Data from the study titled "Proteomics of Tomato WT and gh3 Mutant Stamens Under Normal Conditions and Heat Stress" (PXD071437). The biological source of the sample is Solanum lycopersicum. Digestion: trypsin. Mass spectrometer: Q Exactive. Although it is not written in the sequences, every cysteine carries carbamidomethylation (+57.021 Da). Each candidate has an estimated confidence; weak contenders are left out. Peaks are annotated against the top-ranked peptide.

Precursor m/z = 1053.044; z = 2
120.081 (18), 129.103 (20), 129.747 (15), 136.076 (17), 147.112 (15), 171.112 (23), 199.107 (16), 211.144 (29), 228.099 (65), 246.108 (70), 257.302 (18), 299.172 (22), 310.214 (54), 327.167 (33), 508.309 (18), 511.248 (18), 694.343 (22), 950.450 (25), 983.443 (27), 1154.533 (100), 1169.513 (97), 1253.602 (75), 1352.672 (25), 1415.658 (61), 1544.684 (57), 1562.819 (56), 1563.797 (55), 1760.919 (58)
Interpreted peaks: 120.081 = Imm-F; 129.103 = y1-H2O; 147.112 = y1; 171.112 = PT-CO internal; 199.107 = PT internal; 211.144 = PL internal; 228.099 = b3-H2O; 246.108 = b3; 310.214 = PLV internal; 327.167 = b4-H2O; 950.450 = y9; 1154.533 = y11; 1253.602 = y12; 1352.672 = y13; 1562.819 = y15; 1760.919 = y17
Match: SGTVPTPLVVGFGAACELAMK (confidence 0.90)
Elemental formula: C93H153N23O28S2 | Backbone bonds with an ion: 8 of 20 | From protein: cysteine desulfurase (LOC101247277, A0A3Q7FAS8) | Measured neutral mass: 2104.073 Da